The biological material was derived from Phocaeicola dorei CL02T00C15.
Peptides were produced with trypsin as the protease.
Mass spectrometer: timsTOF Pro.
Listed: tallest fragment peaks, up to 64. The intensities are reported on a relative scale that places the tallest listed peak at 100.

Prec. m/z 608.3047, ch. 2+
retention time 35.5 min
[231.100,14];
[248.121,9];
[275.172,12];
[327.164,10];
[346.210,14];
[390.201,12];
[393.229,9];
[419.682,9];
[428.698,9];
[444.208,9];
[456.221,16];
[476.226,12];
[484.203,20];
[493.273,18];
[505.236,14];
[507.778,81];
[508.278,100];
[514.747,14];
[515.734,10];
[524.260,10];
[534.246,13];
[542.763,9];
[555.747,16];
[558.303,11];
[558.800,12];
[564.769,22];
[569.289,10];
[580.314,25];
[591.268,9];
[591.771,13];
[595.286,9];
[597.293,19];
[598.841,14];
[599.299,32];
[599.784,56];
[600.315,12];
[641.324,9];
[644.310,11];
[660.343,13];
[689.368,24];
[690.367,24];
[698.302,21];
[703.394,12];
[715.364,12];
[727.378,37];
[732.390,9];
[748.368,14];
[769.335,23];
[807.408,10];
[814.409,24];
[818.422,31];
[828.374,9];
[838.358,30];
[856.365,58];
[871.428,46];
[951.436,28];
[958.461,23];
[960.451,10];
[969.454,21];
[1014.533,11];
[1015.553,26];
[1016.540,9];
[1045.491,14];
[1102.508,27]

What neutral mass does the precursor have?
Using (m/z − 1.00728) × 2, the mass is 1214.595 Da.

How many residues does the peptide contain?
Number of residues: 12.

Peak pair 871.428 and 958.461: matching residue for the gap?
The peaks are 87.033 apart, matching serine (S) with residue mass 87.032.

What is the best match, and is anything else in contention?
LGSSGSFSFAQK, 99%

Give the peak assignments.
y2 (275.172); b4-H2O (327.164); y3 (346.210); y4 (493.273); y11-H2O^2+ (542.763); y5 (580.314); p-H2O^2+ (599.299); p-NH3^2+ (599.784); y6 (727.378); y7 (814.409); y8 (871.428); y9 (958.461); y10 (1045.491); y11 (1102.508)